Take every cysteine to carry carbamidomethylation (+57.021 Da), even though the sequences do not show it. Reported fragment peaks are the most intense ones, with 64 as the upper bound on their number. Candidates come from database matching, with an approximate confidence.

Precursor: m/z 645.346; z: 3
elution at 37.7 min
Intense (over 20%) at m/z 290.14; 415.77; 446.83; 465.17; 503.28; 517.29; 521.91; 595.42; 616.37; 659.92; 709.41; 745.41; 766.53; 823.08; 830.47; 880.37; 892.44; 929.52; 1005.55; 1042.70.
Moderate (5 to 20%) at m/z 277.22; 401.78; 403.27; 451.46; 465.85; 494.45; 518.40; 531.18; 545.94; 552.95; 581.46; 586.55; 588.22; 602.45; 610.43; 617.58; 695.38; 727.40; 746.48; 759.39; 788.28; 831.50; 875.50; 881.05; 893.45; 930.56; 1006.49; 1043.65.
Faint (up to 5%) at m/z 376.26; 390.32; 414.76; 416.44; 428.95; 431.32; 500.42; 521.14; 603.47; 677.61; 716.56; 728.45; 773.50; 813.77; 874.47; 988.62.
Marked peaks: y_2 (290.14), y_3 (403.27), y_4 (517.29), y_5 (616.37), y_6 (745.41), y_7 (892.44), y_7^2 (446.83), y_8 (1005.55), y_8^2 (503.28), y_9^2 (552.95), b_4 (531.18), b_6 (759.39), b_7 (830.47), b_7^2 (415.77), b_8 (929.52), b_8^2 (465.17), b_9 (1042.70), b_9^2 (521.91), b_10^2 (595.42), b_11^2 (659.92), b_12^2 (709.41), b_13^2 (766.53), b_14^2 (823.08), b_15^2 (880.37), y_6-H2O (727.40), y_7-H2O (874.47), y_7-NH3 (875.50), y_8-H2O^2 (494.45), b_10-H2O^2 (586.55), a_5 (602.45), y_4 isotope (518.40), y_6 isotope (746.48), b_7 isotope (831.50), y_7 isotope (893.45), b_8 isotope (930.56), y_8 isotope (1006.49), b_9 isotope (1043.65)
Possible sequences:
  RQVFVEAVIM(+15.99)EVNLDR	0.99
Molecular formula: C84H140N24O26S
Monoisotopic mass: 1933.0091 Da
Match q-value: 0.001
Source protein: General secretion pathway protein D (gspD, Q1D9E0)
Measured neutral mass: 1933.016 Da

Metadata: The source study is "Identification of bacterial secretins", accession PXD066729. Sample details: organism: Myxococcus xanthus; strain: DK1622; material: cell envelope. Protease: trypsin. Run on LTQ Orbitrap Elite, fragmented with CID. Expect fragment mass errors of up to 0.5 m/z.